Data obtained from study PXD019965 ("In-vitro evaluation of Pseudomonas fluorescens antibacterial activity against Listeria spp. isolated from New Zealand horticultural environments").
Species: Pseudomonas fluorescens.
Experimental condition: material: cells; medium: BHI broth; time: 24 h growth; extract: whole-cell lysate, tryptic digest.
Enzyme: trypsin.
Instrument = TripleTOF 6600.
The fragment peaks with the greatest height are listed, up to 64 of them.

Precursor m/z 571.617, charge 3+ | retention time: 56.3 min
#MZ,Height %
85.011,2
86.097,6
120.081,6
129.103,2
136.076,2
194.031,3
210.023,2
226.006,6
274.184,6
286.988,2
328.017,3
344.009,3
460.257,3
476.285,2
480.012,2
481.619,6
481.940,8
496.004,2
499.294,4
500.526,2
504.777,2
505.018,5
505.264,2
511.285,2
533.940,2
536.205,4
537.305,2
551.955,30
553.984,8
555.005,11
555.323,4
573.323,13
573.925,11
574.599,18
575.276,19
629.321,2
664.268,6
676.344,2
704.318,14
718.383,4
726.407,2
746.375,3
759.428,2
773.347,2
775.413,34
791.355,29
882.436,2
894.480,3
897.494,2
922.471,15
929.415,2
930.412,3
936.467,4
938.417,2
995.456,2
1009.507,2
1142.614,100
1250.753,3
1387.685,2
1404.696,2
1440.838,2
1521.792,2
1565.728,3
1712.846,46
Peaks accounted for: y2 +VR 274.184; y4 +AD 460.257; y5 +D 575.276; y6 +E 704.318; y7 +S 791.355; y8 +F 938.417; y9 +G 995.456; b5 555.323; b6 +Y 718.383; b7 +G 775.413; b8 +F 922.471; b9 +S 1009.507; b9^2 505.264; y7-18 773.347; b5-18 537.305; a8 894.480; immonium F 120.081; immonium Y 136.076
Peptide call: RPTVTYGFSEDADVR, very likely, 90%
Mods: none; Calculated monoisotopic mass: 1711.8166 Da; Matched intensity: 30%; Backbone bonds with an ion: 8 of 14; Source protein: UDP-N-acetylmuramate--L-alanine ligase (murC, Q3K745); Protein positions: 242-256; Species: Pseudomonas fluorescens; Neutral mass: 1711.829 Da